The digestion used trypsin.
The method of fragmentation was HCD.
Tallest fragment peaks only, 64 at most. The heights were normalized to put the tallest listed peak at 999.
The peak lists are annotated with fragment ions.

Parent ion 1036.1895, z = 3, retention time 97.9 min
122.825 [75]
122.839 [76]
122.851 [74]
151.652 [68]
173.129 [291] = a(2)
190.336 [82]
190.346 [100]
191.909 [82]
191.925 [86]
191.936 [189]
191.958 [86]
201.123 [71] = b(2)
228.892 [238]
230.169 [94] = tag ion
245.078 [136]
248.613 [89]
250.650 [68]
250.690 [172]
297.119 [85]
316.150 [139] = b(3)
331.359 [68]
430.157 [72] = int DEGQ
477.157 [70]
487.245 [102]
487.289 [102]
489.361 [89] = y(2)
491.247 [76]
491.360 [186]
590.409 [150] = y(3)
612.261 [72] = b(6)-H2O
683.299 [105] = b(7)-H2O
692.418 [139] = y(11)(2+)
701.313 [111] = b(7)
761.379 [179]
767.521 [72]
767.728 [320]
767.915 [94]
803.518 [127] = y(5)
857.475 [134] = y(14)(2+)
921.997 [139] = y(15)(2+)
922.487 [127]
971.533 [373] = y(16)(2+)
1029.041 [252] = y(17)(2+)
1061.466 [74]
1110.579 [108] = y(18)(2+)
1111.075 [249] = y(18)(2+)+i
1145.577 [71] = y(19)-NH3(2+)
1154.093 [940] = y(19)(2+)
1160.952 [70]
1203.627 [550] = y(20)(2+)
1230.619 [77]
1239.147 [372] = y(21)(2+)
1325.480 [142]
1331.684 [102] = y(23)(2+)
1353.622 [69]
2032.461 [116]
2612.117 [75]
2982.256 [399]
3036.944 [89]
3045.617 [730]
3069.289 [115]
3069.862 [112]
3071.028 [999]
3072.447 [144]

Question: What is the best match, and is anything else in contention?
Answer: SLDEGQAVSYDVEQSDRGPQAANVTK[+229.1629]L (confidence 0.99)

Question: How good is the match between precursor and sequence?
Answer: Compared with the calculated m/z (1036.1879), the error amounts to +1.6 ppm.

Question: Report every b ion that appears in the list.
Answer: b2, b3 and b7.

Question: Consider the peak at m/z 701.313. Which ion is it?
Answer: The peak at m/z 701.313 comes from b(7), that is, the first 7 residues (SLDEGQA), charge 1+.